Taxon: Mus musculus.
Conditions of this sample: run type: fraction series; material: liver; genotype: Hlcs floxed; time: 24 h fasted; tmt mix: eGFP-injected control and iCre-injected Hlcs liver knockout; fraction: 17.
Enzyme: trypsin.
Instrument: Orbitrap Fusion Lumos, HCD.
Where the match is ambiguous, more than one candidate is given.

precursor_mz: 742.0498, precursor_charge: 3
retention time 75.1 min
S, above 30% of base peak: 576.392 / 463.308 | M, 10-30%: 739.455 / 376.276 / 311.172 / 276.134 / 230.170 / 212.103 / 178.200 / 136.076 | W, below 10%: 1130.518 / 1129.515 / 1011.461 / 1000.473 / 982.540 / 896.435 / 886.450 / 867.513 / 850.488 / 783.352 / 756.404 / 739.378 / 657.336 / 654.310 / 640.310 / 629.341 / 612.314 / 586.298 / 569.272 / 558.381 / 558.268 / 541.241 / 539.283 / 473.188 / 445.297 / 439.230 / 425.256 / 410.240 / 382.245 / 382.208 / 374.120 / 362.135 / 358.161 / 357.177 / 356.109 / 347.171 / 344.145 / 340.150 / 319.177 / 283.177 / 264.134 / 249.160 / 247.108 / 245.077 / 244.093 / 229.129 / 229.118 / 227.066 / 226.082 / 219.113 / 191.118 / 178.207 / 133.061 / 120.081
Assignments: 120.081 = F immonium; 136.076 = Y immonium; 191.118 = a2+; 212.103 = int(PN); 219.113 = b2+; 227.066 = int(ED-H2O); 229.118 = int(VE); 230.170 = whole tag; 244.093 = int(DQ); 245.077 = int(ED); 276.134 = b3+; 311.172 = int(PNV); 319.177 = a4+; 340.150 = int(DEI-H2O); 344.145 = int(VED); 347.171 = b4+; 356.109 = int(EDE-H2O); 357.177 = int(IDQ); 358.161 = int(DEI); 374.120 = int(EDE); 376.276 = y1+; 382.208 = int(APNV); 410.240 = int(PNVV); 425.256 = y5-H2O++; 445.297 = y2-H2O+; 463.308 = y2+; 473.188 = int(VEDE); 539.283 = int(PNVVE); 541.241 = b6-NH3+; 558.268 = b6+; 558.381 = y3-H2O+; 576.392 = y3+; 629.341 = a7+; 640.310 = b7-NH3+; 654.310 = int(PNVVED); 657.336 = b7+; 739.378 = b8-NH3+; 739.455 = y4+; 756.404 = b8+; 850.488 = y5-NH3+; 867.513 = y5+; 982.540 = y6+; 1000.473 = b10+; 1129.515 = b11+; 1130.518 = b11+ 13C
Potential peptides:
1. AFGAPNVVEDEIDQYLSK(tmt)	99%
Modifications: a TMT 6/10/11-plex tag on K18
Chemical formula: C97[13C]4H155N22[15N]O33
Theoretical neutral mass: 2223.1262 Da
Precursor mass error: +0.6 ppm
Backbone bonds with an ion: 14 of 17
Protein: Nuclear protein localization protein 4 homolog (Nploc4, P60670)
Species: Mus musculus
Measured neutral mass: 2223.128 Da